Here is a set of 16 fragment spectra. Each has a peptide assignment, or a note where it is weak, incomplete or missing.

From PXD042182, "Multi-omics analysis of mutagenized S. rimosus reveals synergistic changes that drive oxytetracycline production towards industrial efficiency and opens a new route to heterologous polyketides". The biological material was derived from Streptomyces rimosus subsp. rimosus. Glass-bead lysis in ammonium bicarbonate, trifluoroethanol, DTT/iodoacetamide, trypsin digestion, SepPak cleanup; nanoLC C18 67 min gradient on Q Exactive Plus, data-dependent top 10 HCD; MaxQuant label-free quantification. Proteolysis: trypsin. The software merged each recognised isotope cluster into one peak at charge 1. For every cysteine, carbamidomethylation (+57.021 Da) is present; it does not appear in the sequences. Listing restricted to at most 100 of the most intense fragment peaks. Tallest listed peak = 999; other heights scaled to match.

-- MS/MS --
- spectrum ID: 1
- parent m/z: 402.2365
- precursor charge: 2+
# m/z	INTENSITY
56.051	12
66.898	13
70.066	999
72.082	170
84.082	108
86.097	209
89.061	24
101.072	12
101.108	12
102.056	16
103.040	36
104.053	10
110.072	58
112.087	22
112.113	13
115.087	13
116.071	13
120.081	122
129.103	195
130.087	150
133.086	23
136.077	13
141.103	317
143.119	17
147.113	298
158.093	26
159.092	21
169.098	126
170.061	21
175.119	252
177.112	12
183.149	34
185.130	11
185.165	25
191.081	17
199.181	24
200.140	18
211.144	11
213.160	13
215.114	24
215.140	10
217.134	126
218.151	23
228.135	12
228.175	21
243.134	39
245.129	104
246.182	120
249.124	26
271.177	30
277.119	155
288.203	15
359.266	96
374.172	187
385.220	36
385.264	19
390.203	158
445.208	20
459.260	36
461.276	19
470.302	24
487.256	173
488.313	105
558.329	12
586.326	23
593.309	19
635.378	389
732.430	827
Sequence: APFELVK [99%]
Mods: none | Error: -0.6 ppm | Neutral mass: 802.458 Da
Peak assignments:
147.113	y1
246.182	y2
359.266	y3
488.313	y4
635.378	y5
732.430	y6
169.098	b2
445.208	b4
129.103	y1-H2O
130.087	y1-NH3
470.302	y4-H2O
141.103	a2
185.165	internal-LV-CO
213.160	internal-LV
215.140	internal-EL-CO
217.134	internal-PF-CO
243.134	internal-EL
245.129	internal-PF
249.124	internal-FE-CO
277.119	internal-FE
374.172	internal-PFE
390.203	internal-FEL
487.256	internal-PFEL
586.326	internal-PFELV
70.066	Imm-P
72.082	Imm-V
84.082	Imm-K-NH3
86.097	Imm-L/I
101.108	Imm-K
102.056	Imm-E
120.081	Imm-F

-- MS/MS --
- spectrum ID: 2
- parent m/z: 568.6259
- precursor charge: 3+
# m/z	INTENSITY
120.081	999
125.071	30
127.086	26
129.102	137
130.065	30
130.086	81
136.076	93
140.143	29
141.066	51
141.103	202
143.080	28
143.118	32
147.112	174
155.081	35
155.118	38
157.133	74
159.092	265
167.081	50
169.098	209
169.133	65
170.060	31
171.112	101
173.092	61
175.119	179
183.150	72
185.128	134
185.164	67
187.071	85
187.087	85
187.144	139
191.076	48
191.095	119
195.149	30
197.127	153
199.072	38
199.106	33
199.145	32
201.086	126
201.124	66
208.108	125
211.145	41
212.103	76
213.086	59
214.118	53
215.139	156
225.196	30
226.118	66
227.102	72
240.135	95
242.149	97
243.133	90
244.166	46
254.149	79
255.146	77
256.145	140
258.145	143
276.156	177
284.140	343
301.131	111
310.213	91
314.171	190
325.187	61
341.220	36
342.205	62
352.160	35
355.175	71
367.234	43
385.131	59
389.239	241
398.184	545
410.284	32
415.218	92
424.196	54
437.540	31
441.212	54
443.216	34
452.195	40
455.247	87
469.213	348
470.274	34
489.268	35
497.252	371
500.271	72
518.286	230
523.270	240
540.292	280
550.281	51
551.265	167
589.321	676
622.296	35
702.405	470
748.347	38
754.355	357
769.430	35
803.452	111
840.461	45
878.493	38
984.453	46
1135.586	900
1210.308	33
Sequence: APWNVADFTLAEIEK [99%]
Mods: none | Error: -0.4 ppm | Neutral mass: 1702.856 Da
Peak assignments:
147.112	y1
276.156	y2
389.239	y3
518.286	y4
589.321	y5
702.405	y6
803.452	y7
169.098	b2
355.175	b3
469.213	b4
754.355	b7
129.102	y1-H2O
130.086	y1-NH3
258.145	y2-H2O
500.271	y4-H2O
452.195	b4-NH3
550.281	b5-H2O
551.265	b5-NH3
622.296	b6-NH3
984.453	b9-H2O
141.103	a2
143.118	internal-VA-CO
157.133	internal-LA-CO
171.112	internal-VA
173.092	internal-AE-CO
185.128	internal-LA
187.071	internal-AD
187.144	internal-TL-CO
197.127	internal-TL-H2O
201.086	internal-AE
214.118	internal-NV
215.139	internal-TL
243.133	internal-EI
256.145	internal-PW-CO
284.140	internal-PW
301.131	internal-WN
314.171	internal-LAE
398.184	internal-PWN
415.218	internal-TLAE
443.216	internal-AEIE
497.252	internal-PWNV
120.081	Imm-F
159.092	Imm-W

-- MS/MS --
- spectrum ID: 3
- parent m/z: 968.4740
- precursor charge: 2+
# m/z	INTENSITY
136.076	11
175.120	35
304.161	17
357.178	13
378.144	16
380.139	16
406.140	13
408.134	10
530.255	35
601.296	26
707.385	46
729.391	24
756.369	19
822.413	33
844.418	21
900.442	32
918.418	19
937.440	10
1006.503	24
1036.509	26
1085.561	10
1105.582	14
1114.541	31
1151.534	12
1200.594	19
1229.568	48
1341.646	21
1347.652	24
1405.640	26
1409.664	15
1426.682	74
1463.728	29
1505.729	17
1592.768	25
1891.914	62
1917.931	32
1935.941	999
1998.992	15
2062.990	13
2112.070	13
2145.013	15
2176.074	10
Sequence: TLEEGRVDVDDVTNAFR [99%]
Mods: none | Error: +0.0 ppm | Neutral mass: 1934.933 Da
Peak assignments:
175.120	y1
707.385	y6
822.413	y7
937.440	y8
1036.509	y9
1151.534	y10
1463.728	y13
1592.768	y14
900.442	b8
1114.541	b10
1229.568	b11
1935.941	p

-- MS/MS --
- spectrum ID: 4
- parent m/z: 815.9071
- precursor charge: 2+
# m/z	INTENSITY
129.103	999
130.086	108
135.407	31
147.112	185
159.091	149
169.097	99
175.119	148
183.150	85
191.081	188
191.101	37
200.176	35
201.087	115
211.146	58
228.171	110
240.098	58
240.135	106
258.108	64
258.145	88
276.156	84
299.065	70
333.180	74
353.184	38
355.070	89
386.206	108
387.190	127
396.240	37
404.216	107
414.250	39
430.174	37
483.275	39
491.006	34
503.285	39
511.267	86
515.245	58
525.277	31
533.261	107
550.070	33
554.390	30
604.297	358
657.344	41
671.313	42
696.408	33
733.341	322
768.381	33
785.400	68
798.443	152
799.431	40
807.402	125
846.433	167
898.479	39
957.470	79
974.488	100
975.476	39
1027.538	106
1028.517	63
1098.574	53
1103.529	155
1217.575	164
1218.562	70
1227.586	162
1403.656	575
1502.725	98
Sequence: KVWNEQIEAEQEK [99%]
Mods: none | Error: -0.1 ppm | Neutral mass: 1629.800 Da
Peak assignments:
147.112	y1
276.156	y2
404.216	y3
533.261	y4
604.297	y5
733.341	y6
846.433	y7
974.488	y8
1103.529	y9
1217.575	y10
1403.656	y11
1502.725	y12
228.171	b2
414.250	b3
657.344	b5
785.400	b6
898.479	b7
1027.538	b8
1098.574	b9
1227.586	b10
129.103	y1-H2O
130.086	y1-NH3
258.145	y2-H2O
386.206	y3-H2O
387.190	y3-NH3
515.245	y4-H2O
957.470	y8-NH3
211.146	b2-NH3
396.240	b3-H2O
511.267	b4-NH3
768.381	b6-NH3
200.176	a2
807.402	p-NH3^2+
201.087	internal-EA
240.098	internal-EQ-H2O
258.108	internal-EQ
430.174	internal-WNE
159.091	Imm-W

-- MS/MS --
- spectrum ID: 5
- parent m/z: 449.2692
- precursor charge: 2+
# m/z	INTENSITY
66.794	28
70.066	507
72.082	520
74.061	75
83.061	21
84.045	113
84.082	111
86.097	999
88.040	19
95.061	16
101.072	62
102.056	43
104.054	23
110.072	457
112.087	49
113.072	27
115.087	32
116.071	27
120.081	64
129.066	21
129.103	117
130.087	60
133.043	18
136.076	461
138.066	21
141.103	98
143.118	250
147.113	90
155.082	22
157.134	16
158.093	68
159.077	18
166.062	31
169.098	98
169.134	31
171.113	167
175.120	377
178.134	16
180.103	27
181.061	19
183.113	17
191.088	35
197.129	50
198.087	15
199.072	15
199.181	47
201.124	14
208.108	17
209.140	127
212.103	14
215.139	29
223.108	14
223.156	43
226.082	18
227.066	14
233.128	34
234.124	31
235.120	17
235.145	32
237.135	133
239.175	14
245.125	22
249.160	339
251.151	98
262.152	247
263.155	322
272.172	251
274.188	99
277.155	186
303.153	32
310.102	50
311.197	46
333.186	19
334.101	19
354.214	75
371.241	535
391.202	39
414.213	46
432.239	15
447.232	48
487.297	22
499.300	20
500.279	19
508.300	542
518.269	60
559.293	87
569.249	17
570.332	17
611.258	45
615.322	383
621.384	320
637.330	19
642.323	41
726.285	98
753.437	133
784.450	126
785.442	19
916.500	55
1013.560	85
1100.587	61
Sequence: LYLHPVR [99%]
Mods: none | Error: +0.7 ppm | Neutral mass: 896.524 Da
Peak assignments:
175.120	y1
274.188	y2
371.241	y3
508.300	y4
621.384	y5
311.197	y5^2+
784.450	y6
277.155	b2
158.093	y1-NH3
354.214	y3-NH3
249.160	a2
169.134	internal-PV-CO
197.129	internal-PV
223.156	internal-LH-CO
235.120	internal-HP
251.151	internal-LH
414.213	internal-YLH
70.066	Imm-P
72.082	Imm-V
86.097	Imm-L/I
110.072	Imm-H
112.087	Imm-R-NH3
136.076	Imm-Y

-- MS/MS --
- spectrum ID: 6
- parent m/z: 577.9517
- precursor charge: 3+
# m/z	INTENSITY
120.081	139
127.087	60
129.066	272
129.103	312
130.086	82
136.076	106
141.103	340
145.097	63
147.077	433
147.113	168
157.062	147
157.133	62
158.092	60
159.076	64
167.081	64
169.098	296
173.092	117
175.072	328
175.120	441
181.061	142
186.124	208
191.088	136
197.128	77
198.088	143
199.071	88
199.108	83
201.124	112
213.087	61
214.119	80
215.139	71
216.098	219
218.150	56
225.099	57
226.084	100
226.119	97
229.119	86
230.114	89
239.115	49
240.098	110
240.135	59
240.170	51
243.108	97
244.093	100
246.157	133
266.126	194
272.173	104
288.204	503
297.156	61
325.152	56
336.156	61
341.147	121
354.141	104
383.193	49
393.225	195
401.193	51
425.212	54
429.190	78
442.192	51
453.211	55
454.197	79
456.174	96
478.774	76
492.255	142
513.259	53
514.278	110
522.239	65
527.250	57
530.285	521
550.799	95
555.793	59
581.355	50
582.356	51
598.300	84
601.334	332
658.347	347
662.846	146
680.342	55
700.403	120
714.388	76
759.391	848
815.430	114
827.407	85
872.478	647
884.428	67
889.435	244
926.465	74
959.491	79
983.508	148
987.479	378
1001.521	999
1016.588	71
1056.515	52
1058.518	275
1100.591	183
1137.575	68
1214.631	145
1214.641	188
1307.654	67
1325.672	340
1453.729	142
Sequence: SSSQQNVELTQHFAR [99%]
Mods: none | Error: -0.2 ppm | Neutral mass: 1730.833 Da
Peak assignments:
175.120	y1
246.157	y2
393.225	y3
530.285	y4
658.347	y5
759.391	y6
872.478	y7
1001.521	y8
1100.591	y9
550.799	y9^2+
1214.631	y10
175.072	b2
158.092	y1-NH3
513.259	y4-NH3
983.508	y8-H2O
492.255	y8-H2O^2+
1325.672	y11-NH3
662.846	y11-H2O^2+
1453.729	y12-NH3
157.062	b2-H2O
244.093	b3-H2O
147.077	a2
186.124	internal-NV-CO
197.128	internal-LT-H2O
198.088	internal-SQ-H2O
201.124	internal-VE-CO
214.119	internal-NV
215.139	internal-LT
216.098	internal-SQ
229.119	internal-VE
230.114	internal-TQ
243.108	internal-QN
266.126	internal-QH
120.081	Imm-F

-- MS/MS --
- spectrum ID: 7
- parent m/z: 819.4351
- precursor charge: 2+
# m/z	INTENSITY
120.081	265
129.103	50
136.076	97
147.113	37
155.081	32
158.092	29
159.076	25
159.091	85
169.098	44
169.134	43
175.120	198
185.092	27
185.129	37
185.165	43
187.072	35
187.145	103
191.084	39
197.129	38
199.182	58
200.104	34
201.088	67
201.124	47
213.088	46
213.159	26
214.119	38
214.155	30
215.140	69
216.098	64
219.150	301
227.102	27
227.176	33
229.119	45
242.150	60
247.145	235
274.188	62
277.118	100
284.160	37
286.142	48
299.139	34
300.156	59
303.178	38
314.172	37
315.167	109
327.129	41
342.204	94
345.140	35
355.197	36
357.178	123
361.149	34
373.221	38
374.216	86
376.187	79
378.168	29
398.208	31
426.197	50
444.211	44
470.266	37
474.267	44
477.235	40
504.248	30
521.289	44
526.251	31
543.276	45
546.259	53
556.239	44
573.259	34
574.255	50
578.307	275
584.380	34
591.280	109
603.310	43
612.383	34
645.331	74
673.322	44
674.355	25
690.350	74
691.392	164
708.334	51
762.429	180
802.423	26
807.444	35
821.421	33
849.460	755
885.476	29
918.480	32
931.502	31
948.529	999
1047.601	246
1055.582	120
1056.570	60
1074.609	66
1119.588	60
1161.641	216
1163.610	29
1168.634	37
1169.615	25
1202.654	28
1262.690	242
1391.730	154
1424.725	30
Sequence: VFETNVVSALGFAQR [99%]
Mods: none | Error: -1.0 ppm | Neutral mass: 1636.856 Da
Peak assignments:
175.120	y1
303.178	y2
374.216	y3
521.289	y4
578.307	y5
691.392	y6
762.429	y7
849.460	y8
948.529	y9
1047.601	y10
1161.641	y11
1262.690	y12
1391.730	y13
247.145	b2
376.187	b3
477.235	b4
591.280	b5
690.350	b6
158.092	y1-NH3
931.502	y9-NH3
574.255	b5-NH3
673.322	b6-NH3
219.150	a2
159.076	internal-SA
185.129	internal-AL
200.104	internal-AQ
214.119	internal-NV
216.098	internal-TN
242.150	internal-ALG
277.118	internal-FE
315.167	internal-TNV
327.129	internal-ETN-H2O
345.140	internal-ETN
378.168	internal-FET
444.211	internal-ETNV
120.081	Imm-F

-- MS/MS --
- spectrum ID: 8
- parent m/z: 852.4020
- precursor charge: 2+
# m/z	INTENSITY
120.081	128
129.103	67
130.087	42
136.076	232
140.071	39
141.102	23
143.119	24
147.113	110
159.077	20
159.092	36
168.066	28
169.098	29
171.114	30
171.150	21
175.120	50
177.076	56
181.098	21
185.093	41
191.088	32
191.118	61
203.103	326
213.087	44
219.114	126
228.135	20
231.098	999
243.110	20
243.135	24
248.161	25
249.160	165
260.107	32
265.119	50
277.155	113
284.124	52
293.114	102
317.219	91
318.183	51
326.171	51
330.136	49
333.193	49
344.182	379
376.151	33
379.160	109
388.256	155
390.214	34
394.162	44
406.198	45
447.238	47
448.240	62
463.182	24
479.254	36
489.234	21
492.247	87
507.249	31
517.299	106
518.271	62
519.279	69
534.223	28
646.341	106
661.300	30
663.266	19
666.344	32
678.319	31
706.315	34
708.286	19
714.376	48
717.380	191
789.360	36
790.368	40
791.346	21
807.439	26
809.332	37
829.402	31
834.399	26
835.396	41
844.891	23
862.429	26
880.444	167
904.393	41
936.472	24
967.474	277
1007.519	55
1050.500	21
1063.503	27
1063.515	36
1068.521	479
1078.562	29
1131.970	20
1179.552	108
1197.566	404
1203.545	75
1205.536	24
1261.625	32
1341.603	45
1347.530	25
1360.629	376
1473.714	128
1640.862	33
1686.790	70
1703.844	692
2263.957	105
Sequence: TELYETSYAEEAGIK [99%]
Mods: none | Error: -2.5 ppm | Neutral mass: 1702.789 Da
Peak assignments:
147.113	y1
317.219	y3
388.256	y4
517.299	y5
646.341	y6
717.380	y7
880.444	y8
967.474	y9
1068.521	y10
1197.566	y11
1360.629	y12
1473.714	y13
231.098	b2
344.182	b3
507.249	b4
129.103	y1-H2O
130.087	y1-NH3
862.429	y8-H2O
1179.552	y11-H2O
213.087	b2-H2O
326.171	b3-H2O
489.234	b4-H2O
203.103	a2
479.254	a4
143.119	internal-GI-CO
171.114	internal-GI
243.135	internal-EL
249.160	internal-LY-CO
265.119	internal-YE-CO
277.155	internal-LY
293.114	internal-YE
376.151	internal-YET-H2O
394.162	internal-YET
406.198	internal-ELY
136.076	Imm-Y

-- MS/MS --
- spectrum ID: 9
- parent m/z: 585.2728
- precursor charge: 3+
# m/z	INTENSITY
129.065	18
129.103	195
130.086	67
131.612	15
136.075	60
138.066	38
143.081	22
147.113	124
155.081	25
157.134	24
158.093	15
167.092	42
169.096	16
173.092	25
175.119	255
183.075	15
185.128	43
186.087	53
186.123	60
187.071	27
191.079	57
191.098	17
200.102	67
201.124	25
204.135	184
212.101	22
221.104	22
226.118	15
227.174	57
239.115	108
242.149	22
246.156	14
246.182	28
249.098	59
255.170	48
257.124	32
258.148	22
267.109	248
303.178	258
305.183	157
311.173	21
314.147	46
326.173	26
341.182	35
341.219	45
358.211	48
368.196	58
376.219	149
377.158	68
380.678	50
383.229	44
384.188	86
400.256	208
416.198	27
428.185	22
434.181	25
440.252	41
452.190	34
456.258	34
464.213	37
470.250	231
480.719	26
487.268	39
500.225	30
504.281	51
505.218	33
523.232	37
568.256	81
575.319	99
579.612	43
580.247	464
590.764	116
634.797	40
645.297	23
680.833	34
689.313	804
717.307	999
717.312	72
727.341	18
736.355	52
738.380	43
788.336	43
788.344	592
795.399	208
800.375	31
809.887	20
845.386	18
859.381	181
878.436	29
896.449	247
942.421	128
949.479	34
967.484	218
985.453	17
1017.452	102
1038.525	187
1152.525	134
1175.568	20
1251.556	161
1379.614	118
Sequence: ALAGGSAGGSEAAGDDGYVK isolated at M+1 [55%] or QQAEAAGPDDAPVEEAR [5%]
Neutral mass: 1752.797 Da (M+1 peak)
Peak assignments for the leading candidate:
147.113	y1
246.182	y2
185.128	b2
129.103	y1-H2O
130.086	y1-NH3
157.134	a2
136.075	Imm-Y

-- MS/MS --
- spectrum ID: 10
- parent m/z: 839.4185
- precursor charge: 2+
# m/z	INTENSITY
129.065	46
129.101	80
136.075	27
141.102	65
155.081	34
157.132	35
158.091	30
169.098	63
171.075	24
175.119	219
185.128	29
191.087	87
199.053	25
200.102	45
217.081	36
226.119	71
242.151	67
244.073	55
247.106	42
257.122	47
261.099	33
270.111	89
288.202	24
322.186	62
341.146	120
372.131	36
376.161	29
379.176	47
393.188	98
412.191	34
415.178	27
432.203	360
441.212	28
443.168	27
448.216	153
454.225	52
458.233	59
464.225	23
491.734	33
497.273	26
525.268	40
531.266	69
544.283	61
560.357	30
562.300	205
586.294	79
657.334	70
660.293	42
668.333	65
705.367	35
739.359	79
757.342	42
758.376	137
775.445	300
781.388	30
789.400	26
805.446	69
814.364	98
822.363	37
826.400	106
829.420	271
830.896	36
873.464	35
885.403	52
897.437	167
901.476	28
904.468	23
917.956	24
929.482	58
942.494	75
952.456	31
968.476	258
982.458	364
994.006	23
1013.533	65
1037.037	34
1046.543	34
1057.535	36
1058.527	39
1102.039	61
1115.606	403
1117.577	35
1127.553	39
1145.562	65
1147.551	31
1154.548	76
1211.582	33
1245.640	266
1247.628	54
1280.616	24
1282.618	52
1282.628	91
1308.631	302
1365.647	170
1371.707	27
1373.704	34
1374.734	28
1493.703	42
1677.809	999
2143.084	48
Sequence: ALGAGPGWAASAHVPCR [99%]
Mods: only the fixed ones | Error: +1.1 ppm | Neutral mass: 1676.822 Da
Peak assignments:
175.119	y1
432.203	y3
531.266	y4
668.333	y5
739.359	y6
826.400	y7
897.437	y8
968.476	y9
1154.548	y10
1211.582	y11
1308.631	y12
1365.647	y13
1493.703	y15
185.128	b2
242.151	b3
781.388	b9
1147.551	b13
158.091	y1-NH3
415.178	y3-NH3
157.132	a2
830.896	p-NH3^2+
226.119	internal-AGP

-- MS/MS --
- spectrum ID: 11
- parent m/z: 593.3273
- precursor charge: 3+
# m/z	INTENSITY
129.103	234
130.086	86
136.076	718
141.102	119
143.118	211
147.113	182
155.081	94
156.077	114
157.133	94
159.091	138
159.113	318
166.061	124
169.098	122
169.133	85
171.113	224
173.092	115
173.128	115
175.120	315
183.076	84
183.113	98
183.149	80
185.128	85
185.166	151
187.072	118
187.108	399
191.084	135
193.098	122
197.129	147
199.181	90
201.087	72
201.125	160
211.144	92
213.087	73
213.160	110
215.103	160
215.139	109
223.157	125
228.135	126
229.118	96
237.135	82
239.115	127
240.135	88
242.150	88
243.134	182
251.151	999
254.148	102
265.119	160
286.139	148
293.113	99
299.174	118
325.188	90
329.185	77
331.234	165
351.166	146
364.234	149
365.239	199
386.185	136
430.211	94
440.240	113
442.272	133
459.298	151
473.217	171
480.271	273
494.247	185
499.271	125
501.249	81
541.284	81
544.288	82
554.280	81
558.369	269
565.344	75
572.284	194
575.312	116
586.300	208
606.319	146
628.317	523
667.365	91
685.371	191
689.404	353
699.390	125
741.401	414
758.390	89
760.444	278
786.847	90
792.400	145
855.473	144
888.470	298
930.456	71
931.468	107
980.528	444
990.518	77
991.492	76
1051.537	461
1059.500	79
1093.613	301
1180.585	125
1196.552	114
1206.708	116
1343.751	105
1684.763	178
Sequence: VSFTHLIGYAMVQALK [99%]
Mods: none | Error: +0.2 ppm | Neutral mass: 1776.960 Da
Peak assignments:
147.113	y1
331.234	y3
459.298	y4
558.369	y5
689.404	y6
760.444	y7
980.528	y9
1093.613	y10
1206.708	y11
1343.751	y12
187.108	b2
572.284	b5
685.371	b6
855.473	b8
129.103	y1-H2O
130.086	y1-NH3
442.272	y4-NH3
169.098	b2-H2O
554.280	b5-H2O
667.365	b6-H2O
159.113	a2
544.288	a5
299.174	internal-VQA
364.234	internal-HLI
386.185	internal-FTH
430.211	internal-AMVQ
473.217	internal-SFTH
499.271	internal-FTHL
136.076	Imm-Y

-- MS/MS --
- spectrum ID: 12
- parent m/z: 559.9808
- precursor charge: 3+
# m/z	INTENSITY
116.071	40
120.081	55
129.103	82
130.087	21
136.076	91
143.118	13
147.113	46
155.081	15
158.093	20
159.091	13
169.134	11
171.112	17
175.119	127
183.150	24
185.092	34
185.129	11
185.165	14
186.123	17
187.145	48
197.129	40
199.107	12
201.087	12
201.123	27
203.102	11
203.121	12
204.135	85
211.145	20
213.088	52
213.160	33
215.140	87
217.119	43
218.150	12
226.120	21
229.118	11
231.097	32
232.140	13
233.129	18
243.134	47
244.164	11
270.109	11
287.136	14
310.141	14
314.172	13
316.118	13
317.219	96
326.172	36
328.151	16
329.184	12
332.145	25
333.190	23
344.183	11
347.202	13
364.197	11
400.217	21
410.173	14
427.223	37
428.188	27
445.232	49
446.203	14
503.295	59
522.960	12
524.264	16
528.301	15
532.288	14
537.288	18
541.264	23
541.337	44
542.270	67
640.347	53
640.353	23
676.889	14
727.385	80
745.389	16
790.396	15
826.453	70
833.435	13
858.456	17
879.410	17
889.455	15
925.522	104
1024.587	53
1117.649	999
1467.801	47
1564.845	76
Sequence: LPDGGTLVVVSHGGTIR [99%]
Mods: none | Error: -0.2 ppm | Neutral mass: 1676.921 Da
Peak assignments:
175.119	y1
503.295	y5
640.353	y6
727.385	y7
364.197	y7^2+
826.453	y8
925.522	y9
1024.587	y10
676.889	y14^2+
1467.801	y15
1564.845	y16
211.145	b2
326.172	b3
541.264	b6
158.093	y1-NH3
186.123	y3-H2O^2+
183.150	a2
270.109	internal-PDG
329.184	internal-GGTL

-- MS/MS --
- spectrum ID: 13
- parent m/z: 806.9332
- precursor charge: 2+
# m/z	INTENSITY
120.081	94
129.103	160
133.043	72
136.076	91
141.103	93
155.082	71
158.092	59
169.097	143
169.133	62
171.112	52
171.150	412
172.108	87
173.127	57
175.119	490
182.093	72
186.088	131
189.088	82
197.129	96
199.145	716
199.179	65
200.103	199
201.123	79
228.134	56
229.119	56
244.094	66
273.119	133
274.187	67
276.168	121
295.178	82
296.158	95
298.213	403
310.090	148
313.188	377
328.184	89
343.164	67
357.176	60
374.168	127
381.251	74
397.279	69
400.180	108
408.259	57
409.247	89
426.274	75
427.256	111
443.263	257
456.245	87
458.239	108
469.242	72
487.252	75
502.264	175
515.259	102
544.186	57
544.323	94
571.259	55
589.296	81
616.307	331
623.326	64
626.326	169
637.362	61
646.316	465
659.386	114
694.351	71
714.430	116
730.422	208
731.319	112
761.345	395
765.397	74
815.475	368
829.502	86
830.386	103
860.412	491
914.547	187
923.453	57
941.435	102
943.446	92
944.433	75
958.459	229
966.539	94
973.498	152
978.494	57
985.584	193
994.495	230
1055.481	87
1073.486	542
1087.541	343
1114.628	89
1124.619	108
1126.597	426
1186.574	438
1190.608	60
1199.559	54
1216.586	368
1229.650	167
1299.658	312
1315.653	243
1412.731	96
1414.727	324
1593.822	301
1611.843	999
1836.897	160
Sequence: VVVVENLVDGSPETR [99%]
Mods: none | Error: +3.1 ppm | Neutral mass: 1611.852 Da
Peak assignments:
175.119	y1
276.168	y2
502.264	y4
589.296	y5
646.316	y6
761.345	y7
860.412	y8
973.498	y9
487.252	y9^2+
1087.541	y10
1216.586	y11
1315.653	y12
1414.727	y13
199.145	b2
298.213	b3
397.279	b4
158.092	y1-NH3
1199.559	y11-NH3
171.150	a2
343.164	internal-VEN
357.176	internal-ENL
427.256	internal-VVVE
456.245	internal-VENL

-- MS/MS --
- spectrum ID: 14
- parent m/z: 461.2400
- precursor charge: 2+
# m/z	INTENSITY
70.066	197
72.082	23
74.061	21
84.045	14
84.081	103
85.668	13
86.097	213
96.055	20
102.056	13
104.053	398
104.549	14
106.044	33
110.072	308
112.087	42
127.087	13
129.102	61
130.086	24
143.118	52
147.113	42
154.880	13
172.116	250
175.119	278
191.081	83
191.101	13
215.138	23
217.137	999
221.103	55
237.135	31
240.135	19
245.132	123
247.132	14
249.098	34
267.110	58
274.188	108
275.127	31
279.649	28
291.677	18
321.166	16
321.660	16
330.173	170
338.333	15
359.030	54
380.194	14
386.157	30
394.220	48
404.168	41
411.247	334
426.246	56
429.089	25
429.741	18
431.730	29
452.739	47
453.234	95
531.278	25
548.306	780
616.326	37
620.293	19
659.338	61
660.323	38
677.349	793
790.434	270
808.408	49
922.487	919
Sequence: MIEHHVR [99%]
Mods: none | Error: +0.4 ppm | Neutral mass: 920.465 Da
Peak assignments:
175.119	y1
274.188	y2
411.247	y3
548.306	y4
677.349	y5
790.434	y6
245.132	b2
394.220	y3-NH3
531.278	y4-NH3
659.338	y5-H2O
660.323	y5-NH3
330.173	y5-H2O^2+
217.137	a2
237.135	internal-HV
247.132	internal-HH-CO
249.098	internal-EH-H2O
267.110	internal-EH
275.127	internal-HH
380.194	internal-IEH
386.157	internal-EHH-H2O
404.168	internal-EHH
72.082	Imm-V
84.045	Imm-E-H2O
86.097	Imm-L/I
102.056	Imm-E
104.053	Imm-M
110.072	Imm-H
112.087	Imm-R-NH3

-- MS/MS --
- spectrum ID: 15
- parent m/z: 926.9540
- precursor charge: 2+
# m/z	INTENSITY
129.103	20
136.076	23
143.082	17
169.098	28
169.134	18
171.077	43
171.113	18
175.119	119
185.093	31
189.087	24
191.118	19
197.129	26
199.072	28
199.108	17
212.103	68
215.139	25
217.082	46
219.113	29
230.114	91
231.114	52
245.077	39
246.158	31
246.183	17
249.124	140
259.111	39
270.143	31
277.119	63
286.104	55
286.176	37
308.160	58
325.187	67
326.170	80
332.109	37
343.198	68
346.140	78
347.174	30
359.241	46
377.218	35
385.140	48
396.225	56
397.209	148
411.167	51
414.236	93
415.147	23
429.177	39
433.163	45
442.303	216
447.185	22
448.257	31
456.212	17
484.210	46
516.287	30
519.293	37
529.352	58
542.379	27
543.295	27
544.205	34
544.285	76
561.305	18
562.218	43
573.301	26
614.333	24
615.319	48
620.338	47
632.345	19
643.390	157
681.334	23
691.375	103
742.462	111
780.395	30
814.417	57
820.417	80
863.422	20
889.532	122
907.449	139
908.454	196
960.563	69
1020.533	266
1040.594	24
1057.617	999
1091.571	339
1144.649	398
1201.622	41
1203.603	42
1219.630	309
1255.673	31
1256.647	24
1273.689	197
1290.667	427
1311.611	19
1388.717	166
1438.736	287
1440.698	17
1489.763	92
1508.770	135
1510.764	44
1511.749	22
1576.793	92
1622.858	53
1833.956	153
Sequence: EFSTDESPAFVNGLLAR [99%]
Mods: none | Error: -3.7 ppm | Neutral mass: 1851.893 Da
Peak assignments:
175.119	y1
246.158	y2
359.241	y3
529.352	y5
643.390	y6
742.462	y7
889.532	y8
960.563	y9
1057.617	y10
1144.649	y11
1273.689	y12
1388.717	y13
1489.763	y14
1576.793	y15
277.119	b2
1040.594	y10-NH3
1255.673	y12-H2O
780.395	y15-NH3^2+
259.111	b2-H2O
346.140	b3-H2O
447.185	b4-H2O
562.218	b5-H2O
249.124	a2
332.109	internal-DES

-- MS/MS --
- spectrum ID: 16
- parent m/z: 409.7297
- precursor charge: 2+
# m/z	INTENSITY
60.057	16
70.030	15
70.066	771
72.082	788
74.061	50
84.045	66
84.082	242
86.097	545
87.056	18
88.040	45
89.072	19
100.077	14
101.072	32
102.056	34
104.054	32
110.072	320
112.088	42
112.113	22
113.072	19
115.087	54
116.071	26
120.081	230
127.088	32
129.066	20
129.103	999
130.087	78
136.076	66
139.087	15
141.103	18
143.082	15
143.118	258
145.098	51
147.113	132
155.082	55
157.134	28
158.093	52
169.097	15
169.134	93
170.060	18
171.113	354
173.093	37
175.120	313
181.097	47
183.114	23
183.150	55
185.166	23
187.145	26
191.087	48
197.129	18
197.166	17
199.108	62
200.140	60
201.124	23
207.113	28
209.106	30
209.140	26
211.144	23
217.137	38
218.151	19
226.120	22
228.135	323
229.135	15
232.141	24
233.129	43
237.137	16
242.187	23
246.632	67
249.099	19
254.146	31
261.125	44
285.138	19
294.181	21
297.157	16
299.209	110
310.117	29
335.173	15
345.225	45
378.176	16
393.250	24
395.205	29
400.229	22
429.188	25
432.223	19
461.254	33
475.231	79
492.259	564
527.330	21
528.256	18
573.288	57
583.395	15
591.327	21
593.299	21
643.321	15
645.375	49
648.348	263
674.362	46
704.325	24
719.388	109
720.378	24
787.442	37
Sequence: VAGVPYGR [99%]
Mods: none | Error: +0.3 ppm | Neutral mass: 817.445 Da
Peak assignments:
175.120	y1
232.141	y2
395.205	y3
492.259	y4
246.632	y4^2+
591.327	y5
648.348	y6
719.388	y7
171.113	b2
228.135	b3
158.093	y1-NH3
378.176	y3-NH3
475.231	y4-NH3
143.118	a2
200.140	a3
101.072	internal-AG-CO
129.066	internal-AG
169.134	internal-VP-CO
197.129	internal-VP
233.129	internal-PY-CO
261.125	internal-PY
70.066	Imm-P
72.082	Imm-V
112.088	Imm-R-NH3
136.076	Imm-Y